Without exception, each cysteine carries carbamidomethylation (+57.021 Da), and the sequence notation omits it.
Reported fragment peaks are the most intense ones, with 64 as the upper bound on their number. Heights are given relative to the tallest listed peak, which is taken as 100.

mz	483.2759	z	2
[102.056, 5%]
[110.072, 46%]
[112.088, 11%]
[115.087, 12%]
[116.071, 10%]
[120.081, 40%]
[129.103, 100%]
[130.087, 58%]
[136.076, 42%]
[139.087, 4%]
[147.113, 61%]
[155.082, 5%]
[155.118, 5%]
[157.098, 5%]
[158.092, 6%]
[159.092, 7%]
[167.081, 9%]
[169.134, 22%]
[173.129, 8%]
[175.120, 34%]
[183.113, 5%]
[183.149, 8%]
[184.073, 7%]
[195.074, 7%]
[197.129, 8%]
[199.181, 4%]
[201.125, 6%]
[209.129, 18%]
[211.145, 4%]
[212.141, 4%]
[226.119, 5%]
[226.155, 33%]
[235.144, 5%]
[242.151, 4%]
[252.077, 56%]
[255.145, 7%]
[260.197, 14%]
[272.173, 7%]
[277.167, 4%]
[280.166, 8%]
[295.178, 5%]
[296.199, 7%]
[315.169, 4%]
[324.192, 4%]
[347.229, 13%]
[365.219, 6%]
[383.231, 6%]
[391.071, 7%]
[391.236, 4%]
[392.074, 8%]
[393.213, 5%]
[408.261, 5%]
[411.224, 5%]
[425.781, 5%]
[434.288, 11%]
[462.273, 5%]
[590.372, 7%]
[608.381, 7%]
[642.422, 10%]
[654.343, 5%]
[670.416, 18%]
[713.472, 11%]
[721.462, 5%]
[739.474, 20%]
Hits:
* KPS(+79.97)LLSLK | almost certain
Modified residues: phosphorylation on S3
Calculated monoisotopic mass: 964.5358 Da
Precursor mass error: +1.5 ppm
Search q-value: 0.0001
Protein: protein-tyrosine-phosphatase (NCU06252, Q7SB61)
Protein positions: 196-203
Fragment matches: y1-H2O = 129.10; y1-NH3 = 130.09; y1 = 147.11; b2-NH3 = 209.13; b2 = 226.16; y2 = 260.20; b3-H3PO4 = 295.18; y3 = 347.23; b4-H3PO4 = 408.26; p-H3PO4++ = 434.29; b6-H3PO4 = 608.38; y6-H3PO4 = 642.42; b7-H3PO4 = 721.46; y7-H3PO4 = 739.47

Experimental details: Species sampled: Neurospora crassa. For digestion, trypsin was used. Run on Q Exactive.